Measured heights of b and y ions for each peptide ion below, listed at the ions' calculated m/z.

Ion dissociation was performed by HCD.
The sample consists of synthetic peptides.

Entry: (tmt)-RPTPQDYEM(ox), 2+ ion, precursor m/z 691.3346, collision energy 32
166.053 [13] = y1
295.096 [3] = y2
386.271 [10] = b1
405.245 [5] = b5++
458.159 [3] = y3
462.759 [100] = b6++
544.290 [16] = b7++
584.372 [4] = b3
608.812 [52] = b8++
798.297 [5] = y6
809.483 [5] = b5
924.510 [21] = b6
996.398 [2] = y8
1087.573 [6] = b7
1216.616 [7] = b8

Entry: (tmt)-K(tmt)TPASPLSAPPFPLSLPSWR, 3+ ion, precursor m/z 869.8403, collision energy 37
175.119 [9] = y1
294.218 [1] = b1++
344.742 [12] = b2++
361.198 [3] = y2
428.786 [23] = b4++
448.230 [1] = y3
472.302 [70] = b5++
478.272 [17] = y8++
520.829 [11] = b6++
545.283 [29] = y4
551.806 [7] = y9++
577.371 [70] = b7++
587.428 [20] = b1
600.332 [3] = y10++
620.887 [95] = b8++
648.859 [100] = y11++
656.405 [38] = b9++
658.367 [7] = y5
688.476 [21] = b2
704.932 [5] = b10++
745.399 [17] = y6
753.458 [2] = b11++
856.566 [11] = b4
858.483 [8] = y7
943.598 [21] = b5
955.536 [55] = y8
1102.604 [11] = y9
1153.734 [6] = b7
1199.657 [38] = y10
1240.767 [13] = b8
1296.710 [45] = y11
1311.804 [11] = b9
1367.747 [5] = y12
1454.779 [6] = y13

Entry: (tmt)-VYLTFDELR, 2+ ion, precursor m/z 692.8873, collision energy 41
175.119 [92] = y1
288.203 [100] = y2
329.239 [68] = b1
417.246 [72] = y3
492.302 [59] = b2
532.273 [9] = y4
605.386 [46] = b3
679.341 [8] = y5
706.434 [37] = b4
780.389 [13] = y6
853.502 [6] = b5
893.473 [12] = y7
968.529 [49] = b6
1056.536 [33] = y8
1097.572 [16] = b7

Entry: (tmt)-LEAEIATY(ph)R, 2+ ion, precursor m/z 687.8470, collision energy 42
175.119 [85] = y1
343.254 [42] = b1
418.149 [14] = y2
472.297 [47] = b2
519.196 [8] = y3
543.334 [30] = b3
590.233 [19] = y4
672.377 [100] = b4
703.317 [23] = y5
785.461 [31] = b5
832.360 [3] = y6
856.498 [18] = b6
903.397 [19] = y7
957.545 [4] = b7
1032.440 [7] = y8

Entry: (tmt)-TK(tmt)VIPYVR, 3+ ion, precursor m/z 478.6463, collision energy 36
175.119 [64] = y1
267.655 [1] = y4++
274.187 [3] = y2
331.218 [4] = b1
344.742 [14] = b2++
394.276 [50] = b3++
437.251 [2] = y3
450.818 [100] = b4++
499.344 [9] = b5++
534.303 [29] = y4
552.361 [7] = y7++
580.876 [44] = b6++
630.410 [16] = b7++
647.388 [7] = y5
688.476 [2] = b2
746.456 [7] = y6
787.544 [4] = b3
900.628 [6] = b4
1160.744 [1] = b6

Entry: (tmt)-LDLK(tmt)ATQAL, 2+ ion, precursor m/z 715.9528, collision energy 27
331.198 [2] = y3
343.254 [13] = b1
432.245 [2] = y4
458.281 [47] = b2
464.815 [13] = b4++
500.334 [15] = b5++
550.858 [27] = b6++
571.365 [4] = b3
614.887 [81] = b7++
650.405 [100] = b8++
860.540 [5] = y6
973.624 [22] = y7
1088.651 [8] = y8
1100.708 [3] = b6

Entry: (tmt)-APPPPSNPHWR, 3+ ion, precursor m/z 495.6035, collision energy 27
175.119 [3] = y1
249.632 [3] = y3++
298.159 [24] = y4++
301.207 [92] = b1
355.180 [4] = y5++
361.198 [10] = y2
398.260 [100] = b2
447.222 [2] = y7++
495.313 [7] = b3
495.749 [9] = y8++
498.257 [6] = y3
544.275 [1] = y9++
562.806 [2] = b9++
592.802 [3] = y10++
595.310 [37] = y4
709.353 [13] = y5
776.450 [3] = b6
796.385 [20] = y6
890.493 [5] = b7
893.438 [63] = y7
990.490 [12] = y8

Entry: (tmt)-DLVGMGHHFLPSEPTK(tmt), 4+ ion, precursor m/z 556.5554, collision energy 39
239.165 [2] = y2++
287.692 [69] = y3++
345.197 [10] = b1
376.276 [60] = y1
408.545 [1] = b9+++
458.281 [14] = b2
470.250 [27] = b7++
477.323 [86] = y2
538.779 [100] = b8++
557.350 [12] = b3
574.376 [71] = y3
589.313 [5] = y14+++
612.313 [63] = b9++
614.371 [9] = b4
668.855 [27] = b10++
703.419 [2] = y4
745.412 [6] = b5
790.451 [2] = y5
802.433 [17] = b6
939.492 [28] = b7
1076.551 [2] = b8